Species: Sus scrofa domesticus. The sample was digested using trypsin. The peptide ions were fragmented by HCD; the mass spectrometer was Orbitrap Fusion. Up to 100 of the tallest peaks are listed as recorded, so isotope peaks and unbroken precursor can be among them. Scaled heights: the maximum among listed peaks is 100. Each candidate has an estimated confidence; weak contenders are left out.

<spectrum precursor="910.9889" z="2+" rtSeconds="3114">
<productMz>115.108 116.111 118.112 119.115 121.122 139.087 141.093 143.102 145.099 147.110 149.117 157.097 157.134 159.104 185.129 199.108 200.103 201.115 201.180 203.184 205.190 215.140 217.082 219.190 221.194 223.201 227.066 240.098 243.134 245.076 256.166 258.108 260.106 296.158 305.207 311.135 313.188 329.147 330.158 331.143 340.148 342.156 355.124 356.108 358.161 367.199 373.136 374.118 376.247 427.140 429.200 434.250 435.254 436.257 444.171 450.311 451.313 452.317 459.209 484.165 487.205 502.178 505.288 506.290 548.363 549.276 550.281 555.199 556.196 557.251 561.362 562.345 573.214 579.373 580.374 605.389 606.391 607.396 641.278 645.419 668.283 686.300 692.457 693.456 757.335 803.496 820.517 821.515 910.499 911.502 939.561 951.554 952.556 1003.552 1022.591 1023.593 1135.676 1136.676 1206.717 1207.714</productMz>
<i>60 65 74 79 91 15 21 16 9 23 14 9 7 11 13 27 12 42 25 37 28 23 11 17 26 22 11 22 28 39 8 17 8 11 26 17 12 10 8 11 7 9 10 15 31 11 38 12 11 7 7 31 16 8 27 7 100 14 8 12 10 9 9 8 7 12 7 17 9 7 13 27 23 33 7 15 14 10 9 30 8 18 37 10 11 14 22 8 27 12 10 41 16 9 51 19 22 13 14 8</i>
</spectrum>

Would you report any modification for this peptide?
Yes, this peptide has an iTRAQ 8-plex tag on K13.

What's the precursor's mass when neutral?
Neutral mass: 1819.963 Da; formula: (m/z − 1.00728) × 2.

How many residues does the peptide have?
13 amino acid residues.

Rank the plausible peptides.
IEDEQALAMQLQK[+304.2054] 0.99

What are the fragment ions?
115.108: reporter ion
116.111: reporter ion
118.112: reporter ion
119.115: reporter ion
121.122: reporter ion
215.140: a2+
243.134: b2+
256.166: int(ALA)
311.135: int(EQA-H2O)
313.188: int(QAL)
329.147: int(EQA)
331.143: int(AMQ)
340.148: b3-H2O+
355.124: int(DEQ-H2O)
356.108: int(EDE-H2O)
358.161: b3+
373.136: int(DEQ)
374.118: int(EDE)
444.171: int(DEQA)
451.313: y1+
452.317: y1+ isotope
459.209: a4+
487.205: b4+
502.178: int(EDEQ)
561.362: y2-H2O+
562.345: y2-NH3+
579.373: y2+
580.374: y2+ isotope
668.283: b6-H2O+
686.300: b6+
692.457: y3+
693.456: y3+ isotope
803.496: y4-NH3+
820.517: y4+
821.515: y4+ isotope
951.554: y5+
952.556: y5+ isotope
1022.591: y6+
1023.593: y6+ isotope
1135.676: y7+
1136.676: y7+ isotope
1206.717: y8+
1207.714: y8+ isotope

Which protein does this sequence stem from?
Myosin-4 (MYH4, Q9TV62), residues 1096 to 1108 (shared; other genes: 12).

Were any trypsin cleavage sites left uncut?
No, none.

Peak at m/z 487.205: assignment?
For m/z 487.205, the assignment is b4+: the first 4 residues (IEDE), charge 1+.

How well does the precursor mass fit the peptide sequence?
Error in ppm: -1.3 (calculated m/z 910.9901).